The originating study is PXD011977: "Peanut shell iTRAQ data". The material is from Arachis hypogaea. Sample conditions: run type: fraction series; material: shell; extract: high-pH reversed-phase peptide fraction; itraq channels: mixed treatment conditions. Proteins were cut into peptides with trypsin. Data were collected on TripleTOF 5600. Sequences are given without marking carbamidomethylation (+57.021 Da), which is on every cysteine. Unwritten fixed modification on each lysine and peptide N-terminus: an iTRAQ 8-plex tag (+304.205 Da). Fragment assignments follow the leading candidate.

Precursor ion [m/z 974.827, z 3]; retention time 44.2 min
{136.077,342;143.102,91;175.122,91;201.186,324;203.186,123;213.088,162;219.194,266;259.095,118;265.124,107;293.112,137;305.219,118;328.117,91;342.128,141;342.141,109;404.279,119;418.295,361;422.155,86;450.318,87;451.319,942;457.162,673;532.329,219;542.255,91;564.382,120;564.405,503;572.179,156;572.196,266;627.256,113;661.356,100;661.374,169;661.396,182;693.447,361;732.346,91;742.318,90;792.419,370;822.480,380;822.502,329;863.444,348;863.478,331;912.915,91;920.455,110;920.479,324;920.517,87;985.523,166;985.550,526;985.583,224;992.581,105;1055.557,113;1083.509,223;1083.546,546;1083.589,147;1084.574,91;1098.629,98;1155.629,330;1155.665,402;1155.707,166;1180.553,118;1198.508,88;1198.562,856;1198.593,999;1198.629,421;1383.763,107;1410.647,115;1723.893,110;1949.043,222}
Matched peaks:
* 451.319 = y1
* 564.405 = y2
* 693.447 = y3
* 822.480 = y4
* 985.550 = y5
* 1098.629 = y6
* 1155.665 = y7
* 1383.763 = y9
* 920.455 = y13^2
* 418.295 = b1
* 532.329 = b2
* 661.374 = b3
* 792.419 = b4
* 863.444 = b5
* 920.479 = b6
* 1083.546 = b7
* 1198.562 = b8
* 1410.647 = b10
* 1180.553 = b8-H2O
* 213.088 = DP internal
* 293.112 = YE internal
* 342.128 = PDE internal
* 422.155 = YEE internal
* 627.256 = PDEDIG internal
* 136.077 = imm Y
Interpretation: LNEMAGYDPDEDIGLYEEIK
Conf.: 0.99
PTMs: only the fixed ones; Intensity explained: 51%; Backbone bonds with an ion: 17 of 19; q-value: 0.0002; Order not fixed by the main ion series: P9-D10, D12-I13